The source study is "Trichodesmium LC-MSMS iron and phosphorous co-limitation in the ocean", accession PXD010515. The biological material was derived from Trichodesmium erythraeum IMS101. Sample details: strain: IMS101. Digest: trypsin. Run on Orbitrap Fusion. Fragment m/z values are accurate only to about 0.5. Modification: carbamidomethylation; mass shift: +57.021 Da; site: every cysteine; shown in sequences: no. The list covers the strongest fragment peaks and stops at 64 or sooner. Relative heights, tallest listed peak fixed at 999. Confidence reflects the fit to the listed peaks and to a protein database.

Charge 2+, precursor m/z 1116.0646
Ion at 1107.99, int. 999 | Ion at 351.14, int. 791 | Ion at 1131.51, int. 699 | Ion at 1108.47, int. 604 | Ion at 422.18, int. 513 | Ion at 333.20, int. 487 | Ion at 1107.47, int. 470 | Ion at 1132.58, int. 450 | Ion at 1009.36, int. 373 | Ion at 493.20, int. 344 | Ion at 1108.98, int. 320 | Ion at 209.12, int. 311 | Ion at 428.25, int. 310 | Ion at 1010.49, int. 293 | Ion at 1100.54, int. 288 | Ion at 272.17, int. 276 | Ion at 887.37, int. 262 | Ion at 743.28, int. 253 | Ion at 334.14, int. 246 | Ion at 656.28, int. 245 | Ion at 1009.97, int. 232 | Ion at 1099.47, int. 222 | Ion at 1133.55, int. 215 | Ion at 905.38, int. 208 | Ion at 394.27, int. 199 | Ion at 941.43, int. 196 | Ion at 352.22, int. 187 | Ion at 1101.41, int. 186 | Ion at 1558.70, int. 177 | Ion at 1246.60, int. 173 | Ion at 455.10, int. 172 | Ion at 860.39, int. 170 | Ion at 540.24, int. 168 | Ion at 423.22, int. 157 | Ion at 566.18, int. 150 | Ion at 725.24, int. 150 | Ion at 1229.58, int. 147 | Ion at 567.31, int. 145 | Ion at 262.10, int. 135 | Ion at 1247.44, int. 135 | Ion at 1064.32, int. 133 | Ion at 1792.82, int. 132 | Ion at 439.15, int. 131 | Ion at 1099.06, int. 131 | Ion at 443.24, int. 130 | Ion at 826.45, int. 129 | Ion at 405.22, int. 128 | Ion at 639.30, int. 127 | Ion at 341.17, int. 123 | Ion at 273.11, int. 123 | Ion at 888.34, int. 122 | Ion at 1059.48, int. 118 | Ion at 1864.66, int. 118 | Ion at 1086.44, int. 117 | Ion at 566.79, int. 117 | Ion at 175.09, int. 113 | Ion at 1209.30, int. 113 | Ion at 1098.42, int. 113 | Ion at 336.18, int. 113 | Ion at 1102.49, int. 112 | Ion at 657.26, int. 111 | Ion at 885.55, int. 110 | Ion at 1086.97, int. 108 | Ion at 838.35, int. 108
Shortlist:
1) NVHAAYSLEDFVQSLERPR (prob. 0.99)
Mods: none
Molecular formula: C98H151N29O31
Calculated monoisotopic mass: 2230.1131 Da
Error: +0.7 ppm
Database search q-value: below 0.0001
Protein's organism: Trichodesmium erythraeum
Precursor neutral mass: 2230.115 Da
Ions assigned:
  175.09 y1
  272.17 y2
  333.20 b3-18
  351.14 b3
  352.22 b3+i
  394.27 a4
  405.22 b4-17
  422.18 b4
  423.22 b4+i
  428.25 y3
  493.20 b5
  540.24 y4-17
  566.79 y9(2+)
  639.30 b6-17
  656.28 b6
  657.26 b6+i
  725.24 b7-18
  743.28 b7
  838.35 b8-18
  885.55 y7
  905.38 y15(2+)
  941.43 y16(2+)
  1009.36 y17(2+)
  1059.48 y18(2+)
  1100.54 b10
  1101.41 b10+i
  1107.99 prec-17(2+)
  1131.51 y9
  1132.58 y9+i
  1229.58 y10-17 or b11-18
  1246.60 y10
  1558.70 y13-17
  1792.82 y15-17